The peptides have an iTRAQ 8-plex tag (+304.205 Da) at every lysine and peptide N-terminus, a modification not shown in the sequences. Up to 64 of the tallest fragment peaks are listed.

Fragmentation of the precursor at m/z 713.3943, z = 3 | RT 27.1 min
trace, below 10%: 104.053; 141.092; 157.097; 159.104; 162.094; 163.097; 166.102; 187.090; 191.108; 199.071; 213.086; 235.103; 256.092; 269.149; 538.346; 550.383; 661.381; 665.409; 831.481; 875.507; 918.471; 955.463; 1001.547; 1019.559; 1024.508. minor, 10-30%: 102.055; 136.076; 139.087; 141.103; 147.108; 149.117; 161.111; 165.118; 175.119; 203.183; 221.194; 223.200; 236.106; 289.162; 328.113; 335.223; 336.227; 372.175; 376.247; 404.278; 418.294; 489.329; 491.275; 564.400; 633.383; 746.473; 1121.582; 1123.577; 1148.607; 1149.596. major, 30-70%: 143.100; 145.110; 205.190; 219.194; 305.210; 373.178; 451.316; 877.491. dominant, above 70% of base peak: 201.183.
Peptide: LASGIEGSEIPDDVK (99%)
Molecular formula: C79[13C]14H156N22[15N]2O32
Calculated monoisotopic mass: 2137.1728 Da
Error: -5.5 ppm
Explained intensity: 23%
Backbone bonds with an ion: 11 of 14
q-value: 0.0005
Peak identities: 102.055 imm. E, 305.210 intact tag, 418.294 b1, 451.316 y1, 489.329 b2, 550.383 y2, 633.383 b4, 665.409 y3, 746.473 b5, 875.507 b6, 877.491 y5, 1001.547 b8-H2O, 1019.559 b8, 1148.607 b9

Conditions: Sampled organism(s): Acanthochromis polyacanthus. Peptides were generated by digestion with trypsin. Instrument | Q Exactive HF.